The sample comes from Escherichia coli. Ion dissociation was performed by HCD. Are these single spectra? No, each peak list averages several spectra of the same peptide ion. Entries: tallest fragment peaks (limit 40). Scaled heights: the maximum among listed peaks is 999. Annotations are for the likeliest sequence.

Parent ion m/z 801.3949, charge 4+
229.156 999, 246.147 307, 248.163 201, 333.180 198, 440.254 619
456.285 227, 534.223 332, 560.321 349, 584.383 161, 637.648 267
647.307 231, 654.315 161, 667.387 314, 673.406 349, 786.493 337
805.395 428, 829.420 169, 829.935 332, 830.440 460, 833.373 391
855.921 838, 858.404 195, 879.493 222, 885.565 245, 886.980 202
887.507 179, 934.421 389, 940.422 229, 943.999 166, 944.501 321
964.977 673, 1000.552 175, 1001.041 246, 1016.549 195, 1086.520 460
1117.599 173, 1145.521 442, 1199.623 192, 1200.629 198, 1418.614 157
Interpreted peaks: y2 +TK = 248.163, y7 = 879.493, y8 +H = 1016.549, y9 +T = 1117.599, y13^2 = 805.395, y14^2 +T = 855.921, y16^2 +AF = 964.977, b8-NH3 = 829.420
Match: DGKY[Acetyl]VLAGEGNKAFTSEEFTHFLEELTK (highly likely)
Mods: acetylation on Y4
Chemical formula: C145H216N34O48
Calculated monoisotopic mass: 3201.5506 Da
Share of listed intensity explained: 23%
Source protein: Enolase (eno, P0A6P9)
Residues: 255-282
Order taken from the database: D1-K12, A13-F14, S16-F19, F22-L26, T27-K28